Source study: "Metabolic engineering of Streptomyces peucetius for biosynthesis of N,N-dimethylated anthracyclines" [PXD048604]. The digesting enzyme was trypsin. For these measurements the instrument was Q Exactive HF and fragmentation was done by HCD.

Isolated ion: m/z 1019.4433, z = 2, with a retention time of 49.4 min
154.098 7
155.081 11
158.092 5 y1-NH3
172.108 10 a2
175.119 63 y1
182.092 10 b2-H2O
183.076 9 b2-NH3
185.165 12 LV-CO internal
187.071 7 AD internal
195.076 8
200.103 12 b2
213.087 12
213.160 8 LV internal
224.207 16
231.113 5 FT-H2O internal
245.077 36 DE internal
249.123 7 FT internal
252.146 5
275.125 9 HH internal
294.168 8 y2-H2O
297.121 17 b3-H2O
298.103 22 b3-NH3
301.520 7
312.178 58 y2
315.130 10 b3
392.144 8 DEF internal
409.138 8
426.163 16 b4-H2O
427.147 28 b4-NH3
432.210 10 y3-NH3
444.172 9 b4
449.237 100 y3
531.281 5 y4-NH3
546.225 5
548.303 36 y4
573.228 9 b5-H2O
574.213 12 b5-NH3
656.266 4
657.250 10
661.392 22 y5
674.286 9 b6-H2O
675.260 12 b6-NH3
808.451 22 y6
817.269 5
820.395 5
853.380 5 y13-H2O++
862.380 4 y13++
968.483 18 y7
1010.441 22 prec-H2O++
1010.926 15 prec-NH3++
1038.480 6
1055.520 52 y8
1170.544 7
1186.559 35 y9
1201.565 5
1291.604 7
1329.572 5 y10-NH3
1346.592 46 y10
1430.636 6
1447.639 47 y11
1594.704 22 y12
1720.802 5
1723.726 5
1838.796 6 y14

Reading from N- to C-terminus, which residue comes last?
Arginine (R).

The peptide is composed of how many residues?
16 amino acid residues.

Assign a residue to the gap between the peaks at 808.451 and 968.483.
The two peaks differ by 160.032; this matches cysteine (C) with carbamidomethylation, residue mass 160.031.

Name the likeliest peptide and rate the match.
QADEFTC(+57.02)MSC(+57.02)FLVHHR
Match probability: 0.99